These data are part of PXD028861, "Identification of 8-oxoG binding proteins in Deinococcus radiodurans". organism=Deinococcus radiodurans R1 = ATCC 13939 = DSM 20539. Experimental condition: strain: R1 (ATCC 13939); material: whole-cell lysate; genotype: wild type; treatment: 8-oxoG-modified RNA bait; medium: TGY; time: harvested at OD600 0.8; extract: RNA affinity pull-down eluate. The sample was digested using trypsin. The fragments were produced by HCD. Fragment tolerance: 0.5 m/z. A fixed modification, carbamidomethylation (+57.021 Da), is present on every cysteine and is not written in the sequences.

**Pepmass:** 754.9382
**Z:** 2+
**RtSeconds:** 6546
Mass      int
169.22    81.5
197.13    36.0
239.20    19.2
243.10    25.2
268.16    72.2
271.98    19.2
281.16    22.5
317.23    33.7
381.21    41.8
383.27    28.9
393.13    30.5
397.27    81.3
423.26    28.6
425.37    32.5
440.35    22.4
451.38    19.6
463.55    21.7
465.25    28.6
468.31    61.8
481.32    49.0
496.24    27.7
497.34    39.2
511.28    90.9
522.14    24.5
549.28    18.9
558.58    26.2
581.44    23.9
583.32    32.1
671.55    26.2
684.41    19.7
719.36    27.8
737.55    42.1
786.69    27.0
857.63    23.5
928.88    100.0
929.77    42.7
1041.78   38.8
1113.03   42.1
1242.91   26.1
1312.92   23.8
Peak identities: 317.23 (y3 +GIK), 558.58 (y6 +GAI), 671.55 (y7 +L), 786.69 (y8 +D), 857.63 (y9 +A), 928.88 (y10 +A), 465.25 (y10++), 1041.78 (y11 +I), 1113.03 (y12 +A), 1312.92 (y14 +AE), 197.13 (b2 +PV), 268.16 (b3 +A), 397.27 (b4 +E), 468.31 (b5 +A), 581.44 (b6 +I), 169.22 (a2), 440.35 (a5), 929.77 (y10 isotope)
Leading candidate: PVAEAIAADLGAIGIK
Match confidence: 0.99
Monoisotopic mass: 1507.8610 Da; Error: +0.6 ppm; Matched intensity: 54%; Taxon: Deinococcus radiodurans; Precursor neutral mass: 1507.862 Da; Order not fixed by the main ion series: P1-V2, G11-I13, G14-K16